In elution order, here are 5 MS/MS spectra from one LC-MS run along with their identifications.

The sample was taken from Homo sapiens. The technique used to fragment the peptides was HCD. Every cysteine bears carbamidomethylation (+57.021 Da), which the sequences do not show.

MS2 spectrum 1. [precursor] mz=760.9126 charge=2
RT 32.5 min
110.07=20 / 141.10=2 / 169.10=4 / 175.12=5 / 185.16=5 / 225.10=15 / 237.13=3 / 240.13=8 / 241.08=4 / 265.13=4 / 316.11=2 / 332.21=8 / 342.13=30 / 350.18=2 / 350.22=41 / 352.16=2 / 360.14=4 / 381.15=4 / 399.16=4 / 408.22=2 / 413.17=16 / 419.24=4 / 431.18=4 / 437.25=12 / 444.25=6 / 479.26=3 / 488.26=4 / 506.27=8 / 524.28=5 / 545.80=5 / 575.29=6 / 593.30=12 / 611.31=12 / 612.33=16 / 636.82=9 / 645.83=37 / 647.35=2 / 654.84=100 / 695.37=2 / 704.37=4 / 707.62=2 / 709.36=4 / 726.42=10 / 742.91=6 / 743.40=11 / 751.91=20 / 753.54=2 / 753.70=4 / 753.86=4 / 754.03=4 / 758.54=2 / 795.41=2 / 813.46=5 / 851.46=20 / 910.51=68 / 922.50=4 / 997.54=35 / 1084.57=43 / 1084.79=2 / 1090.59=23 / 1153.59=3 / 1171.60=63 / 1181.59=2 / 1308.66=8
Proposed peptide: LVHSSSPSPALNGVR
Confidence: near certain, 99%
Chemical formula: C65H109N21O21
Peak labels:
175.12,y1
726.42,y7
813.46,y8
910.51,y9
997.54,y10
1084.57,y11
1171.60,y12
1308.66,y13
654.84,y13++
704.37,y14++
350.22,b3
437.25,b4
524.28,b5
611.31,b6
1153.59,y12-H2O
645.83,y13-H2O++
695.37,y14-H2O++
332.21,b3-H2O
419.24,b4-H2O
506.27,b5-H2O
593.30,b6-H2O
185.16,a2
751.91,p-H2O++
141.10,int(PA-CO)
169.10,int(PA)
225.10,int(HS)
237.13,int(VH)
399.16,int(HSSS)
110.07,imm H

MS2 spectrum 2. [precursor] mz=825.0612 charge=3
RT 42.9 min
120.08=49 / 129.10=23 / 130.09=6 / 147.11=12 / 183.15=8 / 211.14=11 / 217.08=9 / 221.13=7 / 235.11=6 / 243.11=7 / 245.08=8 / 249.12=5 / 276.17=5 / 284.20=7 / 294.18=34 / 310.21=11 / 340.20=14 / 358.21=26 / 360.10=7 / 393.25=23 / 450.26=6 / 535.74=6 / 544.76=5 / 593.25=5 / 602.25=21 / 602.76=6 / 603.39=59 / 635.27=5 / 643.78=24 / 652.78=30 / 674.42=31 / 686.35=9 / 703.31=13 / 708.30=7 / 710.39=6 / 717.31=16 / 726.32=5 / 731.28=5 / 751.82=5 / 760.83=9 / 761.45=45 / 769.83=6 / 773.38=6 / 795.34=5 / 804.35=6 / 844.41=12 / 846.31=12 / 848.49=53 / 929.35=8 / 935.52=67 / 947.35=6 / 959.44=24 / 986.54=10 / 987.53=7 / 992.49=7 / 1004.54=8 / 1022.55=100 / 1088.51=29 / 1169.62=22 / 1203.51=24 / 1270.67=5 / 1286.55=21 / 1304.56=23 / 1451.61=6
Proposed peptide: KAGTPSGSSADEDTFSSSSAPIVFK
Confidence: near certain, 99%
Chemical formula: C106H165N27O41
Peak labels:
147.11,y1
294.18,y2
393.25,y3
603.39,y5
674.42,y6
761.45,y7
848.49,y8
935.52,y9
1022.55,y10
1169.62,y11
1270.67,y12
358.21,b4
686.35,b8
773.38,b9
844.41,b10
959.44,b11
1203.51,b13
1304.56,b14
652.78,b14++
1451.61,b15
726.32,b15++
769.83,b16++
129.10,y1-H2O
130.09,y1-NH3
276.17,y2-H2O
1004.54,y10-H2O
120.08,b3-H2O++
340.20,b4-H2O
535.74,b12-H2O++
593.25,b13-H2O++
1286.55,b14-H2O
643.78,b14-H2O++
717.31,b15-H2O++
760.83,b16-H2O++
804.35,b17-H2O++
183.15,int(PI-CO)
211.14,int(PI)
217.08,int(DT)
221.13,int(TF-CO)
235.11,int(FS)
245.08,int(DE)
249.12,int(TF)
310.21,int(PIV)
360.10,int(DED)

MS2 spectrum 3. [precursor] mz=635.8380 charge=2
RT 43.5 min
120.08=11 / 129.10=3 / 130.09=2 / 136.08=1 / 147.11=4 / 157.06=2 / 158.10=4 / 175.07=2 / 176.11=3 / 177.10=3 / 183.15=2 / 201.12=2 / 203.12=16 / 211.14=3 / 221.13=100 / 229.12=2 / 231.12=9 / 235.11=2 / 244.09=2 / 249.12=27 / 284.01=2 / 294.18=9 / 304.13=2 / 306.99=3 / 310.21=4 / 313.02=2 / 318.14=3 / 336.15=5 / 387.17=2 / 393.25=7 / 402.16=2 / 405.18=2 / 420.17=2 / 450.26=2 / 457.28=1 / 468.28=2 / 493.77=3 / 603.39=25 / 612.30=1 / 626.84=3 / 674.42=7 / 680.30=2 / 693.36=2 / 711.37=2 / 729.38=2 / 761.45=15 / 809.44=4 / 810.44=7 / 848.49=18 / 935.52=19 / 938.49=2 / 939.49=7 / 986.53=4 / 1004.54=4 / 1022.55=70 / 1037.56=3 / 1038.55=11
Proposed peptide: TFSSSSAPIVFK
Confidence: near certain, 99%
Chemical formula: C59H91N13O18
Peak labels:
147.11,y1
294.18,y2
393.25,y3
603.39,y5
674.42,y6
761.45,y7
848.49,y8
935.52,y9
1022.55,y10
249.12,b2
336.15,b3
129.10,y1-H2O
130.09,y1-NH3
1004.54,y10-H2O
318.14,b3-H2O
405.18,b4-H2O
221.13,a2
626.84,p-H2O++
157.06,int(SS-H2O)
175.07,int(SS)
183.15,int(PI-CO)
211.14,int(PI)
235.11,int(FS)
310.21,int(PIV)
457.28,int(PIVF)
120.08,imm F

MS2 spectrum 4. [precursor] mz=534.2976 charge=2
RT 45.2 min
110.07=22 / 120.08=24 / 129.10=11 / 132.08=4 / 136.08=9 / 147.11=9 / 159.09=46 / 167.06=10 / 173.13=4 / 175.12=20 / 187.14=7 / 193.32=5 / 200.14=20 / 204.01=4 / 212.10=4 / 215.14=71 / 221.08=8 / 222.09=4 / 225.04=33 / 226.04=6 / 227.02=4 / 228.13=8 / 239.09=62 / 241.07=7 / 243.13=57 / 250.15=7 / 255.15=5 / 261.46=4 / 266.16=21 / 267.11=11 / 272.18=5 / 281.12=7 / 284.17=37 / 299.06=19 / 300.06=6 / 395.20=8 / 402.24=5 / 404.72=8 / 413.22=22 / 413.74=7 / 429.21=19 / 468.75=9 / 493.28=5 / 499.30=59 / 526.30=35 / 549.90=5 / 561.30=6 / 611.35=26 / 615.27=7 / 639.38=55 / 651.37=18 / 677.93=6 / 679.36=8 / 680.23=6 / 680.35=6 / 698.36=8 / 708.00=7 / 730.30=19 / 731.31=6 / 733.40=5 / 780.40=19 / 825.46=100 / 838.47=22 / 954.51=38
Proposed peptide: IEWLIEHK
Confidence: near certain, 99%
Chemical formula: C51H78N12O13
Peak labels:
147.11,y1
284.17,y2
526.30,y4
639.38,y5
825.46,y6
954.51,y7
243.13,b2
429.21,b3
129.10,y1-H2O
266.16,y2-H2O
395.20,y3-H2O
404.72,y6-NH3++
468.75,y7-H2O++
215.14,a2
267.11,int(EH)
493.28,int(LIEH)
110.07,imm H
159.09,imm W

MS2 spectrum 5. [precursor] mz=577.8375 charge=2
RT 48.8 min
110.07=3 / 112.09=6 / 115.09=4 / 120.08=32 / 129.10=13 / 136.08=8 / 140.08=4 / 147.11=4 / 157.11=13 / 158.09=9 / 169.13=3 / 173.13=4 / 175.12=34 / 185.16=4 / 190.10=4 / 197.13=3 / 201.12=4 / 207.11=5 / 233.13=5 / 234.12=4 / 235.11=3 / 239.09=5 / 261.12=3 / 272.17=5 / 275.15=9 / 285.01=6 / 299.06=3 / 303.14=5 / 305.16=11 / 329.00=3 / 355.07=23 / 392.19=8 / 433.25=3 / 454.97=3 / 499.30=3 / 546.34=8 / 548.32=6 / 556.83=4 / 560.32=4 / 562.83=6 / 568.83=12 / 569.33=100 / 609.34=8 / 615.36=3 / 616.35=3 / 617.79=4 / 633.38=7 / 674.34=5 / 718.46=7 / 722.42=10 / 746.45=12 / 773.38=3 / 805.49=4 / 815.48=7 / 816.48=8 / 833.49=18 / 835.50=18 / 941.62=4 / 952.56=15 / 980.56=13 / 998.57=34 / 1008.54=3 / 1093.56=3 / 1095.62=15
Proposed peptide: RYLLSLSFR
Confidence: very likely, 90%
Runners-up: RYILSLSFR - long shot, 10%
Chemical formula: C54H87N15O13
Peak labels under the best match:
175.12,y1
609.34,y5
722.42,y6
835.50,y7
998.57,y8
433.25,b3
546.34,b4
633.38,b5
746.45,b6
833.49,b7
980.56,b8
157.11,y1-H2O
158.09,y1-NH3
305.16,y2-NH3
392.19,y3-NH3
303.14,b2-NH3
615.36,b5-H2O
616.35,b5-NH3
815.48,b7-H2O
718.46,a6
805.49,a7
952.56,a8
568.83,p-H2O++
569.33,p-NH3++
173.13,int(LS-CO)
201.12,int(LS)
207.11,int(SF-CO)
235.11,int(SF)
112.09,imm R-NH3
120.08,imm F
136.08,imm Y